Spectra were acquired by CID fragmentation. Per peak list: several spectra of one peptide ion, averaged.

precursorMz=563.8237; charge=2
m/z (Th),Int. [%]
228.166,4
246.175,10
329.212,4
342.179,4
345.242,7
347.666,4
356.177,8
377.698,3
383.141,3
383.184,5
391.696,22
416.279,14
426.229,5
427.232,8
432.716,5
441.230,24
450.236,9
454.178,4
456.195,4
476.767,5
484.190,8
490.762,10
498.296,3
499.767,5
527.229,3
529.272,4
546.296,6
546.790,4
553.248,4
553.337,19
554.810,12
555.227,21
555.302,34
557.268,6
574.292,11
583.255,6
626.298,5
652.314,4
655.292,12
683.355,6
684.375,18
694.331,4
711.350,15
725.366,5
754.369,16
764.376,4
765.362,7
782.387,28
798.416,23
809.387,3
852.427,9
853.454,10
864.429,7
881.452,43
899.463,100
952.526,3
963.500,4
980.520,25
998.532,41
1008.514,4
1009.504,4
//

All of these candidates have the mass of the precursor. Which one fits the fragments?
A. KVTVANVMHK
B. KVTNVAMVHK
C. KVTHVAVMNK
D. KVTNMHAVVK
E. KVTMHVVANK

The answer is D. Per candidate, the matched b and y ions number 9 for A, 10 for B, 9 for C, 21 for D and 9 for E.

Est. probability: 0.99
Annotated peaks: 899.463 y8 | 881.452 b8 | 998.532 y9 | 555.302 p-NH3 2+ | 782.387 b7 | 980.520 b9 | 441.230 b8 2+ | 798.416 y7 | 391.696 b7 2+ | 553.337 y5 | 684.375 y6 | 711.350 b6 | 416.279 y4 | 554.810 p-H2O 2+ | 574.292 b5 | 853.454 a8 | 246.175 y2 | 490.762 b9 2+ | 450.236 y8 2+ | 356.177 b6 2+ | 484.190 int(TNMH) | 345.242 y3 | 864.429 b8-NH3 | 765.362 b7-NH3 | 557.268 b5-NH3 | 683.355 a6 | 546.296 a5 | 426.229 b4-NH3 | 499.767 y9 2+ | 383.184 b7-NH3 2+ | 432.716 b8-NH3 2+ | 347.666 b6-NH3 2+ | 228.166 b2 | 329.212 b3 | 963.500 b9-NH3 | 764.376 b7-H2O | 454.178 int(NMHA) | 952.526 a9 | 383.141 int(NMH)